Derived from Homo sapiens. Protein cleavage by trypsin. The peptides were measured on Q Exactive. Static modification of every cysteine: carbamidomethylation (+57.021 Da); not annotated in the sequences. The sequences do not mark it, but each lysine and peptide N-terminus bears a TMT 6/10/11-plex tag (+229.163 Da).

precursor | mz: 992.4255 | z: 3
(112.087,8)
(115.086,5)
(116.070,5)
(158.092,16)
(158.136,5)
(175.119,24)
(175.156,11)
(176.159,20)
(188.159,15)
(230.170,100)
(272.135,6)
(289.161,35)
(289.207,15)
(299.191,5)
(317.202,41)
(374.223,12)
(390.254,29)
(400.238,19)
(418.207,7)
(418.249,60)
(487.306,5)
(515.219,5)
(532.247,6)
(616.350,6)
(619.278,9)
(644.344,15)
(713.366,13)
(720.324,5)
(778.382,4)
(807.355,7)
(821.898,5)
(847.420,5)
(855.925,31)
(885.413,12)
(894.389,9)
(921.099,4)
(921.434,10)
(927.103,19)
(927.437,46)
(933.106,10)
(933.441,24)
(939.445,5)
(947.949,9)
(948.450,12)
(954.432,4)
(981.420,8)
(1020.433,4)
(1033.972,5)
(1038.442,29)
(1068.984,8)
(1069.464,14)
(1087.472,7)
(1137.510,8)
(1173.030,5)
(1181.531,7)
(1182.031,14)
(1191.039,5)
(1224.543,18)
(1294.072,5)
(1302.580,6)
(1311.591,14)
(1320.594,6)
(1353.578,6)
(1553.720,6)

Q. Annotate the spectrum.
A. y1 +R (175.119); y3 +GG (289.161); y4 +E (418.207); y5 +N (532.247); y6 +S (619.278); y7 +T (720.324); y8 +S (807.355); y9 +S (894.389); y10 +S (981.420); y11 +G (1038.442); y12 +V (1137.510); y13 +S (1224.543); y14 +E (1353.578); y15 2+ +K (855.925); b1 +S (317.202); b2 +T (418.249); b4 +PE (644.344); y1-NH3 (158.092); y3-NH3 (272.135); y5-NH3 (515.219); y11-H2O (1020.433); y17-H3PO4 2+ (947.949); y19-H3PO4 2+ (1033.972); b2-H2O (400.238); b5-H3PO4 (713.366); b7-H3PO4 (885.413); a1 (289.207); a2 (390.254); a3 (487.306); a4 (616.350); R-NH3 immonium (112.087); cleaved tag (230.170); y17-H3PO4 2+ M+1 (948.450)

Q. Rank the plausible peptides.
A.
  STPES(ph)GDS(ph)DKESVGSSSTSNEGGR	99%

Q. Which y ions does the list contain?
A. y1, y3, y4, y5, y6, y7, y8, y9, y10, y11, y12, y13, y14 and y15.